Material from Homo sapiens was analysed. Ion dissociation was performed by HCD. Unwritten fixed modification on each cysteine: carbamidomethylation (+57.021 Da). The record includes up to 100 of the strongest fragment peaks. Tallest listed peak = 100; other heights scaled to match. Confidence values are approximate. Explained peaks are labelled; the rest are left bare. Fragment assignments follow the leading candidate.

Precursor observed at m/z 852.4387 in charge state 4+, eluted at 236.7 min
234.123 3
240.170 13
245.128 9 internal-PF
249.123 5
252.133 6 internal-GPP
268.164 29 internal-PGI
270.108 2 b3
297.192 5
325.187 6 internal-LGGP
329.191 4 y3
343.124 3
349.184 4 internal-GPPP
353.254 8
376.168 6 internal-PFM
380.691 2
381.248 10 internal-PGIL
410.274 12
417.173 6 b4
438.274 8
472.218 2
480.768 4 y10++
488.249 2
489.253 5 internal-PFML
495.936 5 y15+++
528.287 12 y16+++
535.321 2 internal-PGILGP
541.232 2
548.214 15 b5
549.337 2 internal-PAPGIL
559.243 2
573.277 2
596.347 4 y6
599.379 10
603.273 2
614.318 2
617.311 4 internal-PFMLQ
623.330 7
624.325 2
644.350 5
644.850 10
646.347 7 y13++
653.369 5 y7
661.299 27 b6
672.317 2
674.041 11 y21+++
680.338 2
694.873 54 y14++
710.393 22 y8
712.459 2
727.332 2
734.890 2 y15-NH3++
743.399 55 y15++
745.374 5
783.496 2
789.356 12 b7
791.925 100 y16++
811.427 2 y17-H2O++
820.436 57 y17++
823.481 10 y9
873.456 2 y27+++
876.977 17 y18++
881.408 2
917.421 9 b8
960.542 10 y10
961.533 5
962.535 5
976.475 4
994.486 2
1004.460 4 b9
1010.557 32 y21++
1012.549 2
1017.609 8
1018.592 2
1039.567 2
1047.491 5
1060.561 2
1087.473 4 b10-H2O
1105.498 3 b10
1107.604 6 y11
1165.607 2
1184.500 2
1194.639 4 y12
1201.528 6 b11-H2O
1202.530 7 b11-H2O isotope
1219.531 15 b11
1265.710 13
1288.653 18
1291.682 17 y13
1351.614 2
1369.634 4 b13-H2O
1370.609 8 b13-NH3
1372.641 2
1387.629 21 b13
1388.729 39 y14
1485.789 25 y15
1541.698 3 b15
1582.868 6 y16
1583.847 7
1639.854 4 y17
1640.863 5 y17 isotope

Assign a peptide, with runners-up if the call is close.
GDPFMLQQSTNPAPGILGPPPPSFHLGGPAVGPR
P(correct): 0.99

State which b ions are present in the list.
b3, b4, b5, b6, b7, b8, b9, b10, b11, b13 and b15.

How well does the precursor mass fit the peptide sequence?
The deviation from the calculated m/z of 852.4396 is -1.0 ppm.